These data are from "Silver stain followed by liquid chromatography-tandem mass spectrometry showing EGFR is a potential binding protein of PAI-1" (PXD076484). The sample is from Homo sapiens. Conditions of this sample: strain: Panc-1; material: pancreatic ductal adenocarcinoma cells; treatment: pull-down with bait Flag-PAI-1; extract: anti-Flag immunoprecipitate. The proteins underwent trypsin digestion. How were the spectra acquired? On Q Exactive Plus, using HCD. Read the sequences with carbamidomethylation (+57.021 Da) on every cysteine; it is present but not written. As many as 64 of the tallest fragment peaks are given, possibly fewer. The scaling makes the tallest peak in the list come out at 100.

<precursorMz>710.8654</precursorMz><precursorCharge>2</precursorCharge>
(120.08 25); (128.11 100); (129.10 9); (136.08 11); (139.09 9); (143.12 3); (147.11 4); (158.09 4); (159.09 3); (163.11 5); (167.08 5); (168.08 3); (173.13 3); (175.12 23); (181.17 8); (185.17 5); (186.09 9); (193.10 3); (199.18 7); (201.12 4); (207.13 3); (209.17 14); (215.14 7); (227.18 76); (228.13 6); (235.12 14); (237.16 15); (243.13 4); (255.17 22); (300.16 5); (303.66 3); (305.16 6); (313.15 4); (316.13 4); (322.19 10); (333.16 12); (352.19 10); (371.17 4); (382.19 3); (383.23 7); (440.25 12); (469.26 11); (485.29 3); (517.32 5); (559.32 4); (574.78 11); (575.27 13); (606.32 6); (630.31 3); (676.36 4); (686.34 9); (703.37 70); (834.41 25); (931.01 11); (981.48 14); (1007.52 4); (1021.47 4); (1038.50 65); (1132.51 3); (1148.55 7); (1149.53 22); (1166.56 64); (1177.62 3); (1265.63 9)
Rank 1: (ac)-LVQGFMPHFFR
Reliability: high
Modifications: acetylation on the N-terminus; Formula: C69H97N17O14S; Precursor error: +2.9 ppm; Share of listed intensity explained: 78%; Cleavages seen: 10 of 10; Precursor neutral mass: 1419.716 Da; Residues whose order the peaks leave open: none
Explained peaks: Imm-F 120.08 | a1 128.11 | y1-NH3 158.09 | y1 175.12 | int. QG 186.09 | int. PH-CO 207.13 | a2 227.18 | int. VQ 228.13 | int. PH 235.12 | b2-H2O 237.16 | b2 255.17 | y2-NH3 305.16 | y2 322.19 | int. QGF 333.16 | y5 2+ 352.19 | int. PHF 382.19 | b3 383.23 | b4 440.25 | y3 469.26 | y9-NH3 2+ 575.27 | y4 606.32 | y5-NH3 686.34 | y5 703.37 | y6 834.41 | y7 981.48 | y8-NH3 1021.47 | y8 1038.50 | y9-NH3 1149.53 | y9 1166.56 | y10 1265.63